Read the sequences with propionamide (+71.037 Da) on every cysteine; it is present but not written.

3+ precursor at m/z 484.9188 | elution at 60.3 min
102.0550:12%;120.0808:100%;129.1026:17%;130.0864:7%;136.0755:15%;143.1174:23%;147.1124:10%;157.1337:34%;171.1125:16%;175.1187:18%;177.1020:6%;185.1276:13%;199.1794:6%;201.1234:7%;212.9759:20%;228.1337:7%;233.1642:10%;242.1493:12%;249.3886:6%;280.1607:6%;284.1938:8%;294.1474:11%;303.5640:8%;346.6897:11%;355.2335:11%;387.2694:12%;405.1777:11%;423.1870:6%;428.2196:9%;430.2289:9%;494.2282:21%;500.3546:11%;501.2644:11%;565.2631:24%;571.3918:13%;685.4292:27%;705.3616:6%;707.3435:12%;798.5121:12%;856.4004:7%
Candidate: ALGLLESGFAAEM(+15.99)K
Match probability: 99%
Mods: oxidation on M13; Formula: C64H105N15O21S; Calculated mass: 1451.7330 Da; Mass error: +1.1 ppm; Bond coverage: 8 of 13; Species: Bos taurus; Measured neutral mass: 1451.735 Da; Stretches of unproven order: A1-L2, L5-F9
Marked peaks:
102.0550,imm. E
120.0808,imm. F
129.1026,y1-H2O
130.0864,y1-NH3
143.1174,internal LG-CO
147.1124,y1
157.1337,a2
171.1125,internal LG
185.1276,b2
242.1493,b3
284.1938,internal LGL
294.1474,y2
355.2335,b4
405.1777,y3-H2O
423.1870,y3
430.2289,y4-CH4SO
494.2282,y4
501.2644,y5-CH4SO
565.2631,y5

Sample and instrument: Derived from Bos taurus. Conditions of this sample: strain: German Holstein; material: kidney cortex and medulla; medium: total mixed ration, 15% crude protein. Cleaved with trypsin. Instrument = Q Exactive HF.